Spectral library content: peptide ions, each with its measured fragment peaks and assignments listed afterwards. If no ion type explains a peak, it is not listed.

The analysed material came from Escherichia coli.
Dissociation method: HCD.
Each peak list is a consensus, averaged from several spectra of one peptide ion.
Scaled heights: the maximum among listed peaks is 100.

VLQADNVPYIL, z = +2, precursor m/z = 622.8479
101.071|15 imm. Q
132.102|28 y1
136.076|34 imm. Y
185.165|30 a2
213.159|15 b2
245.186|51 y2
341.219|16 b3
374.207|24 PYI internal
400.182|22 ADNV internal
428.214|14 LQAD internal
505.302|24 y4
641.325|37 b6
723.366|38 b7-NH3
740.393|100 b7
1000.510|18 b9
Estimated confidence: confident, 99%

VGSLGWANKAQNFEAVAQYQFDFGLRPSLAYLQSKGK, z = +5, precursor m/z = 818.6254
339.204|8 b4-H2O
348.156|7 FEA internal
419.264|10 y4
547.323|9 y5
600.314|9 b6
660.409|9 y6
743.359|7 b14-NH3²⁺
751.874|16 b14²⁺
759.447|20 y14²⁺
778.885|16 b15-NH3²⁺
787.392|39 b15²⁺
828.418|8 b16-NH3²⁺
832.979|43 y15²⁺
836.928|14 b16²⁺
872.447|8 b17²⁺
890.493|54 y16²⁺
895.491|8 b9-H2O
955.514|9 y17-NH3²⁺
964.027|100 y17²⁺
984.527|8 b10
1019.547|26 y18-NH3²⁺
1028.058|51 y18²⁺
1109.589|65 y19²⁺
1112.588|10 b11
1165.115|13 y20-NH3²⁺
1173.620|20 y20²⁺
1200.619|8 y21-NH3²⁺
1209.142|29 y21²⁺
1258.677|8 y22²⁺
Estimated confidence: confident, 99%